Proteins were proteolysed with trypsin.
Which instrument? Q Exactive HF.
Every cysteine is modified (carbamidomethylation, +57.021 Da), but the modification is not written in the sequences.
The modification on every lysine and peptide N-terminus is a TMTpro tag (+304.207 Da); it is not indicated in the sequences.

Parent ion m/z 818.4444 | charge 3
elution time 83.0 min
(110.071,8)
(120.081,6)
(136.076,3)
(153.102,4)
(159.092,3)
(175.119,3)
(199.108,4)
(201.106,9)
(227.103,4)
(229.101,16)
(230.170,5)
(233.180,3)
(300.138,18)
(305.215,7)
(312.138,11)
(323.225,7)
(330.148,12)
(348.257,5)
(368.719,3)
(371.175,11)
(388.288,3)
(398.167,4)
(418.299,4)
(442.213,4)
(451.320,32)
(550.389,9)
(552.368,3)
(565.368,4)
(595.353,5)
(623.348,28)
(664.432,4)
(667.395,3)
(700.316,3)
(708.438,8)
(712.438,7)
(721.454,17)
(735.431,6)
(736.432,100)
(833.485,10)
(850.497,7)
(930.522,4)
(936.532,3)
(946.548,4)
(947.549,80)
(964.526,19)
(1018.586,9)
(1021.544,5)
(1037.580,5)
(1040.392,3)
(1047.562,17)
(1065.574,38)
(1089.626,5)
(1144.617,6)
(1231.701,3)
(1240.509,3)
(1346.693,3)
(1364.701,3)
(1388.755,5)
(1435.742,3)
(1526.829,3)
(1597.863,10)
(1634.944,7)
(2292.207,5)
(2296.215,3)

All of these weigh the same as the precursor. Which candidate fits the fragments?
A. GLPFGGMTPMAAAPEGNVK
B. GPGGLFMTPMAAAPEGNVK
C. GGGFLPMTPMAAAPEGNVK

The answer is GGGFLPMTPMAAAPEGNVK, option C. b and y ions matched: 14 for A, 14 for B and 16 for C.

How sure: 0.99
Identified fragments: F immonium at 120.081, int. TP at 199.108, int. PM-CO at 201.106, int. PE at 227.103, int. PM at 229.101, int. PMA at 300.138, tag ion at 305.215, int. PMT-H2O at 312.138, int. PMT at 330.148, int. PMAA at 371.175, int. PEGN at 398.167, int. PMAAA at 442.213, y1 at 451.320, y2 at 550.389, a4 at 595.353, b4 at 623.348, y3 at 664.432, a5 at 708.438, y4 at 721.454, b5 at 736.432, b6 at 833.485, y5 at 850.497, y6-NH3 at 930.522, a7 at 936.532, y6 at 947.549, b7 at 964.526, y7 at 1018.586, a8 at 1037.580, b8-H2O at 1047.562, b8 at 1065.574, y8 at 1089.626, b9-H2O at 1144.617, b11-H2O at 1346.693, b11 at 1364.701, y11 at 1388.755, b12 at 1435.742